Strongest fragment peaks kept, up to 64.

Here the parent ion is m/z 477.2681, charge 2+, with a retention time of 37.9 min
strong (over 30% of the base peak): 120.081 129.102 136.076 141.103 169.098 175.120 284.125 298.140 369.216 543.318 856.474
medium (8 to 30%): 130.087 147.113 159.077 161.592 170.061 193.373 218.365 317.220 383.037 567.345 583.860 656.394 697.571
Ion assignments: y1-H2O = 129.102 | y1-NH3 = 130.087 | a2 = 141.103 | y1 = 147.113 | b2 = 169.098 | int(PEG) = 284.125 | b3 = 298.140 | y3 = 317.220 | y5 = 543.318 | y6 = 656.394 | y8 = 856.474
Putative peptide: PAELPEGIK - very high, 99%
PTMs: none | Formula: C43H72N10O14 | Monoisotopic mass: 952.5229 Da | Bond coverage: 6 of 8 | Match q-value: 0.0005 | Protein: Uncharacterized protein (ALT_4955, A0AAN4PJB8) | Residues: 48-56 | Order not shown by the fragments: P5-E6, G7-I8

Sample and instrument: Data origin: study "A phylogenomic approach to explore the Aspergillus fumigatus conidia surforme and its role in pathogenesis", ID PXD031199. Experimental condition: material: conidial surface peptides (trypsin shaving); medium: potato dextrose agar. Cleaved with trypsin. Which instrument? Q Exactive HF.